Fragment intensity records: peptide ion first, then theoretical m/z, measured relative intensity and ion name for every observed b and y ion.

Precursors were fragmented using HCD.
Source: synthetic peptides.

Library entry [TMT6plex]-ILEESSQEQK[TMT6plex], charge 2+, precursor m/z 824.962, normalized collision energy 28
BEGIN PEAKS
343.25:100 b1
376.28:77 y1
456.34:61 b2
504.33:62 y2
585.38:55 b3
633.38:15 y3
714.42:53 b4
761.44:15 y4
801.46:32 b5
848.47:26 y5
888.49:19 b6
935.50:53 y6
1064.54:48 y7
1145.59:25 b8
1193.58:33 y8
1273.65:13 b9
1306.67:51 y9
END PEAKS

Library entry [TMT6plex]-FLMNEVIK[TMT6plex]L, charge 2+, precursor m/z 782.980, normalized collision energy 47
BEGIN PEAKS
377.24:100 b1
489.36:33 y2
490.32:47 b2
602.44:13 y3
621.36:26 b3
701.51:5 y4
735.41:29 b4
830.55:1 y5
864.45:40 b5
963.52:10 b6
1075.64:3 y7
1076.60:3 b7
END PEAKS

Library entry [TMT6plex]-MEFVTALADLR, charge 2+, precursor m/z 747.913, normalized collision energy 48
BEGIN PEAKS
175.12:53 y1
288.20:100 y2
361.21:19 b1
403.23:2 y3
490.25:41 b2
637.32:30 b3
658.39:1 y6
736.39:12 b4
759.44:1 y7
837.44:8 b5
908.47:3 b6
1005.57:1 y9
END PEAKS

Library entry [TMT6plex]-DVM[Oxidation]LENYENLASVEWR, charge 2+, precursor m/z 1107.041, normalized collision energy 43
BEGIN PEAKS
175.12:30 y1
345.20:100 b1
361.20:51 y2
444.27:39 b2
490.24:4 y3
589.31:6 y4
591.30:11 b3
676.34:6 y5
704.39:3 b4
747.38:9 y6
860.46:4 y7
947.47:5 b6
974.51:10 y8
1103.55:4 y9
1266.61:5 y10
END PEAKS

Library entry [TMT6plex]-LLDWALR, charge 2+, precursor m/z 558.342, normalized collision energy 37
BEGIN PEAKS
175.12:84 y1
288.20:5 y2
343.25:25 b1
359.24:4 y3
456.34:13 b2
545.32:100 y4
571.37:92 b3
660.35:6 y5
757.44:20 b4
773.43:10 y6
828.48:30 b5
941.57:8 b6
END PEAKS

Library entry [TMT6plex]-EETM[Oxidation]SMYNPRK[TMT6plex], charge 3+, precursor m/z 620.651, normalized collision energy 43
BEGIN PEAKS
315.22:49 y3++
359.21:84 b1
372.24:8 y4++
376.28:100 y1
453.77:11 y5++
488.26:49 b2
519.29:49 y6++
562.81:27 y7++
589.30:41 b3
629.43:19 y3
736.34:8 b4
743.47:8 y4
823.37:19 b5
906.54:11 y5
954.41:5 b6
1037.58:5 y6
1124.61:8 y7
1484.67:11 b10
END PEAKS

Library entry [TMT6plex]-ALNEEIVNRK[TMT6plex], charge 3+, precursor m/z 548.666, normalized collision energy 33
BEGIN PEAKS
266.69:3 y2++
301.21:15 b1
323.71:2 y3++
373.25:4 y4++
376.28:25 y1
414.29:10 b2
429.79:100 y5++
494.31:50 y6++
528.33:13 b3
558.83:8 y7++
615.85:10 y8++
634.86:11 b9++
657.38:32 b4
672.40:24 y9++
786.42:58 b5
899.50:17 b6
998.57:3 b7
END PEAKS

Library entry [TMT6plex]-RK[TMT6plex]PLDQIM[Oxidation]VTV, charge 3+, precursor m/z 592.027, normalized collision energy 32
BEGIN PEAKS
118.09:8 y1
219.13:38 y2
318.20:1 y3
372.27:4 b2++
534.85:64 b5++
598.88:21 b6++
655.42:36 b7++
728.94:100 b8++
778.47:35 b9++
829.00:13 b10++
END PEAKS

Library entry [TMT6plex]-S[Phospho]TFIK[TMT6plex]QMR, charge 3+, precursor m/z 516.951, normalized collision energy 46
BEGIN PEAKS
175.12:100 y1
306.16:13 y2
396.24:8 y4++
397.17:8 b1
434.22:12 y3
452.78:8 y5++
526.32:8 y6++
558.32:2 b5++
576.84:8 y7++
645.28:4 b3
791.48:4 y4
904.56:3 y5
1051.63:3 y6
END PEAKS

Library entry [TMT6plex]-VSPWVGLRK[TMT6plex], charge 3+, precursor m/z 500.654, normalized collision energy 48
BEGIN PEAKS
323.23:1 y3++
329.24:44 b1
351.74:2 y4++
376.28:42 y1
401.28:2 y5++
416.27:100 b2
494.32:2 y6++
513.32:6 b3
542.85:11 y7++
562.84:2 b8++
586.36:10 y8++
699.40:20 b4
702.48:5 y4
798.47:4 b5
801.55:3 y5
855.49:5 b6
968.58:2 b7
1084.68:2 y7
1171.71:3 y8
END PEAKS

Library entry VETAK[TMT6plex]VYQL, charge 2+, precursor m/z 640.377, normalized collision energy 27
BEGIN PEAKS
132.10:3 y1
229.12:58 b2
260.16:60 y2
330.17:21 b3
379.73:32 b5++
401.20:5 b4
423.22:45 y3
429.27:39 b6++
510.80:29 b7++
522.29:11 y4
526.32:30 y7++
574.83:80 b8++
590.84:10 y8++
758.46:61 b5
857.53:100 b6
879.55:22 y5
950.59:15 y6
1020.59:66 b7
1051.63:37 y7
END PEAKS

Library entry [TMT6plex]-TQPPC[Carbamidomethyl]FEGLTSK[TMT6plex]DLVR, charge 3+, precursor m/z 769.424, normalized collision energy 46
BEGIN PEAKS
175.12:49 y1
274.19:6 y2
331.22:56 b1
387.27:52 y3
430.28:2 y5++
459.28:100 b2
502.30:5 y4
524.32:1 y7++
556.33:4 b3
609.37:3 y9++
747.43:1 y11++
813.41:7 b5
827.45:2 y12++
859.56:1 y5
875.97:3 y13++
924.50:2 y14++
946.59:3 y6
960.50:3 b13++
1047.64:3 y7
1089.52:2 b7
1160.72:1 y8
1217.74:4 y9
1346.78:2 y10
1493.85:1 y11
END PEAKS

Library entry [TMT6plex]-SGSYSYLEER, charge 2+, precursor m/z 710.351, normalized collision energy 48
BEGIN PEAKS
175.12:100 y1
304.16:71 y2
317.20:18 b1
374.22:15 b2
433.20:5 y3
461.26:48 b3
546.29:5 y4
624.32:45 b4
709.35:5 y5
711.35:68 b5
796.38:5 y6
874.41:19 b6
959.45:3 y7
987.50:3 b7
1103.50:2 y9
1116.54:2 b8
1245.58:2 b9
END PEAKS